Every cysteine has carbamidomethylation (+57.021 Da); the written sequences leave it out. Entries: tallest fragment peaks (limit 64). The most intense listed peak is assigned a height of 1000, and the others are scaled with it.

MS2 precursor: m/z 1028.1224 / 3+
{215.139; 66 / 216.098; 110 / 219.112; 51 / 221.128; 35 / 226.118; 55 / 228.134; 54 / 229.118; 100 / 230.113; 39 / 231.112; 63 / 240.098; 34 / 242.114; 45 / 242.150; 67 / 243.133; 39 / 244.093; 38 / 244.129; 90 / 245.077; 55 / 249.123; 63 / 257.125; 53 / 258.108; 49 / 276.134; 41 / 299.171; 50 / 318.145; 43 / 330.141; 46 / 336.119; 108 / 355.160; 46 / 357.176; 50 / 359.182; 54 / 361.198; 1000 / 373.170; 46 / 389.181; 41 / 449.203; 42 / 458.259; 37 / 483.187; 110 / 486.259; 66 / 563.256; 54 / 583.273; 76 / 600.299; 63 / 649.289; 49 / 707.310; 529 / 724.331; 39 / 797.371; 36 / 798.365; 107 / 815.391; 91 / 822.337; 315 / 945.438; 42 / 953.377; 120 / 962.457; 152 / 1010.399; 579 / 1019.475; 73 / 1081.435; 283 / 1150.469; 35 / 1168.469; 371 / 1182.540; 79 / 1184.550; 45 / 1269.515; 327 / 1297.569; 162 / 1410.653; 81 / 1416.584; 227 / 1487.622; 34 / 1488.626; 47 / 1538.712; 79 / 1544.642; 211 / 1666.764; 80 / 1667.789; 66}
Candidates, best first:
  KDEINSQFGYDLQGAFTSAGMDGSSDWR [confident, 99%]
Mods: none
Formula: C132H192N36O48S
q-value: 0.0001
Source protein: ABC transporter, solute-binding protein (RIL182_01586, C7G847)
Residues: 220-247
Organism: Roseburia intestinalis
Observed mass: 3081.345 Da
Order not fixed by the main ion series: K1-D2, S6-Q7, G23-S24, S25-D26, W27-R28
Fragment annotation: 361.198 is y2 +WR; 563.256 is y4 +SD; 707.310 is y6 +GS; 822.337 is y7 +D; 953.377 is y8 +M; 1010.399 is y9 +G; 1081.435 is y10 +A; 1168.469 is y11 +S; 1269.515 is y12 +T; 1416.584 is y13 +F; 1487.622 is y14 +A; 1544.642 is y15 +G; 244.129 is b2 +KD; 373.170 is b3 +E; 486.259 is b4 +I; 600.299 is b5 +N; 815.391 is b7 +SQ; 962.457 is b8 +F; 1019.475 is b9 +G; 1182.540 is b10 +Y; 1297.569 is b11 +D; 649.289 is b11++; 1410.653 is b12 +L; 1538.712 is b13 +Q; 798.365 is b14++ +G; 1666.764 is b15 +A; 226.118 is b2-H2O; 355.160 is b3-H2O; 583.273 is b5-NH3; 797.371 is b7-H2O; 945.438 is b8-NH3; 458.259 is a4; 215.139 is int EI-CO; 216.098 is int SQ; 219.112 is int AF; 221.128 is int FT-CO; 228.134 is int IN; 229.118 is int DL; 231.112 is int FT-H2O; 242.150 is int LQ; 243.133 is int EI; 245.077 is int DE; 249.123 is int FT; 257.125 is int QGA; 276.134 is int QF; 299.171 is int LQG; 330.141 is int NSQ; 336.119 is int GYD; 357.176 is int EIN; 449.203 is int GYDL; 483.187 is int FGYD; 1488.626 is y14 iso1

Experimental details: Material from Roseburia intestinalis L1-82 was analysed. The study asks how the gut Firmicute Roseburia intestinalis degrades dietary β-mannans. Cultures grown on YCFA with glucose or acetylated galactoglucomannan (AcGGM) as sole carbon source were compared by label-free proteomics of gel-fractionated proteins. Digestion enzyme: trypsin. The instrument was Q Exactive, and the fragmentation method was HCD.